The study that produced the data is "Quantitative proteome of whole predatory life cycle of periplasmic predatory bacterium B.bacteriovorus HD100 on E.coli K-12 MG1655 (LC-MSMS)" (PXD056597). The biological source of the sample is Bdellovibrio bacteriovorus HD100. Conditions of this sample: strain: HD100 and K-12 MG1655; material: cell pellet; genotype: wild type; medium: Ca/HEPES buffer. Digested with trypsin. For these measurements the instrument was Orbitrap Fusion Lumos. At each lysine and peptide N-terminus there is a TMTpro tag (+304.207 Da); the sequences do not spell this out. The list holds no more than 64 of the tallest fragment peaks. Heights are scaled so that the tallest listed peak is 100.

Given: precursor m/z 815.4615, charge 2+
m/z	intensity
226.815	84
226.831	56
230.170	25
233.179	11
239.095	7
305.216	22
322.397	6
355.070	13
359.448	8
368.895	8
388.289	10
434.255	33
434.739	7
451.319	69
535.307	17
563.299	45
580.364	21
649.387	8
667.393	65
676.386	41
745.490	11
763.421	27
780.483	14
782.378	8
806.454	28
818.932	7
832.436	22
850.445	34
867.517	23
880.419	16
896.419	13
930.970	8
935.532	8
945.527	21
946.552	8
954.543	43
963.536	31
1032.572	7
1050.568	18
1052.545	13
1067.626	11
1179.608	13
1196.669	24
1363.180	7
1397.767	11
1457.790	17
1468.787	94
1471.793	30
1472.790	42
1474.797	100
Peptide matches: {"EELSSISEK": "very high"}
Chemical formula: C58[13C]14H122N12[15N]4O25
Mass error: -2.1 ppm
Bond coverage: 8 of 8
Taxon: Bdellovibrio bacteriovorus
Neutral mass: 1628.908 Da
Peak annotations:
- cleaved tag, 305.216
- b1, 434.255
- y1, 451.319
- a2, 535.307
- b2, 563.299
- y2, 580.364
- y3-H2O, 649.387
- y3, 667.393
- b3, 676.386
- b4, 763.421
- y4, 780.483
- precursor-H2O++, 806.454
- b5-H2O, 832.436
- b5, 850.445
- y5, 867.517
- a6, 935.532
- b6-H2O, 945.527
- y6, 954.543
- b6, 963.536
- b7-H2O, 1032.572
- b7, 1050.568
- y7, 1067.626
- b8, 1179.608
- y8, 1196.669